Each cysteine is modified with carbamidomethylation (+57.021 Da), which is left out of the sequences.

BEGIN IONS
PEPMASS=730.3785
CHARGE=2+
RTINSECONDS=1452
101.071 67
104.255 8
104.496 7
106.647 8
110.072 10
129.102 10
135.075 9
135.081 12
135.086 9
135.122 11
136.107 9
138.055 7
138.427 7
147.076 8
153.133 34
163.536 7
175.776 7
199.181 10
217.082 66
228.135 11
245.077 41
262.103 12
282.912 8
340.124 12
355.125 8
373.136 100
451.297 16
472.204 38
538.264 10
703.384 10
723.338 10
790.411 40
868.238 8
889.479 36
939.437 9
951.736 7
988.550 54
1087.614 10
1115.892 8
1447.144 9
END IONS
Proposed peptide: DEQVVVSHDANLK[Label:13C(6)]
Assignment confidence: high
PTMs: a heavy SILAC label on K13
Error: +1.0 ppm
Protein: Lysophospholipase D GDPD1 (Gdpd1, Q9CRY7)
Assigned peaks: 101.071: Q immonium; 110.072: H immonium; 135.122: y1-H2O; 136.107: y1-NH3; 153.133: y1; 217.082: a2; 228.135: int QV; 245.077: b2; 340.124: int SHD; 355.125: b3-H2O; 373.136: b3; 451.297: y4; 472.204: b4; 703.384: y6; 790.411: y7; 889.479: y8; 988.550: y9; 1087.614: y10

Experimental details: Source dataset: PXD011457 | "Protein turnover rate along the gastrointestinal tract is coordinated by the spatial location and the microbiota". Organism of origin: Mus musculus. Conditions of this sample: treatment: germ-free. Proteolysis: trypsin. Tandem mass spectra were obtained by HCD.